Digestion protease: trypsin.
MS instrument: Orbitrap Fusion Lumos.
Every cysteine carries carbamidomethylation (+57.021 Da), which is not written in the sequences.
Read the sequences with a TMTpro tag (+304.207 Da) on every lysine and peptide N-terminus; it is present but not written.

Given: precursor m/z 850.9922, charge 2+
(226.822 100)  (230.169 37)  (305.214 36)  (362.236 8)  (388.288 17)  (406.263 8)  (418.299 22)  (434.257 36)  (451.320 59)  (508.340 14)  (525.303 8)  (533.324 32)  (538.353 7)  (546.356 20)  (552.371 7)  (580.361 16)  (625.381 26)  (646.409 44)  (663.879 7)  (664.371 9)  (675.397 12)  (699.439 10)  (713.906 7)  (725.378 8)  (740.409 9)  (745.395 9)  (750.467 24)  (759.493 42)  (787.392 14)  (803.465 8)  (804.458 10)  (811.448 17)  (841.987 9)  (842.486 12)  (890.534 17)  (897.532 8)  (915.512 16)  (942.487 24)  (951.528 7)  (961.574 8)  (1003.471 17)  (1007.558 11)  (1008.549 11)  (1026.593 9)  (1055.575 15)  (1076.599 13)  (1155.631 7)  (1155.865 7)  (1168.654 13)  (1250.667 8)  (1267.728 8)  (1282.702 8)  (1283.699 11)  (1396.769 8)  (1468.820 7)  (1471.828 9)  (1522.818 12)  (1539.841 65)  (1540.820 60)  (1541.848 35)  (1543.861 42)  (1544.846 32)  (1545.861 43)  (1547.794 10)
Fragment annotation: y1+ = 451.320 | y2+ = 538.353 | y3+ = 625.381 | y4+ = 740.409 | y5+ = 811.448 | y6+ = 942.487 | y7+ = 1055.575 | y8+ = 1168.654 | y9+ = 1267.728 | b1+ = 434.257 | b2+ = 533.324 | b3+ = 646.409 | b4+ = 759.493 | b5+ = 890.534 | b6+ = 961.574 | b7+ = 1076.599 | b9+ = 1250.667 | a1+ = 406.263 | parent-H2O++ = 841.987 | parent-NH3++ = 842.486 | cleaved tag = 305.214
Proposed sequence: EVILMADSSK
Confidence in the match: 0.99
Other possibilities: none
Mods: only the fixed ones
Molecular formula: C62[13C]14H131N13[15N]4O23S
Calculated monoisotopic mass: 1699.9676 Da
Error: +1.3 ppm
Explained intensity: 36%
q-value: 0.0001
Neutral mass: 1699.970 Da